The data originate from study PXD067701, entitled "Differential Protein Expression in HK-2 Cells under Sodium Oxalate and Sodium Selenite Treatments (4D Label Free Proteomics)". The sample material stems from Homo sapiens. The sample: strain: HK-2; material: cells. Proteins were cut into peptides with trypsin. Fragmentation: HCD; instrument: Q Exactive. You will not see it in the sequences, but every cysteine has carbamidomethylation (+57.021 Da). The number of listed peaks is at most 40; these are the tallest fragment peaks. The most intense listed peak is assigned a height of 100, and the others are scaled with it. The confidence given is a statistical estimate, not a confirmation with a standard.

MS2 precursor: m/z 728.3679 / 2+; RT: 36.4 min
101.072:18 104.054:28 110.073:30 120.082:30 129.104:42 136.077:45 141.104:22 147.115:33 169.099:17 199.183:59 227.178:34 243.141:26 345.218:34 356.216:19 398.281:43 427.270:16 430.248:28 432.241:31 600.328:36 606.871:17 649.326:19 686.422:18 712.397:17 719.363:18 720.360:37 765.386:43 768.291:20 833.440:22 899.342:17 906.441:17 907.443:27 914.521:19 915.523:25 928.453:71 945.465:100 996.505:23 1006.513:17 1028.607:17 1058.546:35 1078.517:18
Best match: APSGFYIASGDVSGK, 90%
Modified residues: none
Error: +11.7 ppm
Share of listed intensity explained: 26%
Backbone bonds with an ion: 6 of 14
Measured neutral mass: 1454.721 Da
Specificity: one end was not made by the enzyme
Fragment assignments: {"y1": 147.12, "y7": 649.33, "y8": 720.36, "y9": 833.44, "y10": 996.51, "b2": 169.10, "y1-H2O": 129.10, "a2": 141.10, "prec-H2O++": 719.36, "imm(F)": 120.08, "imm(Y)": 136.08}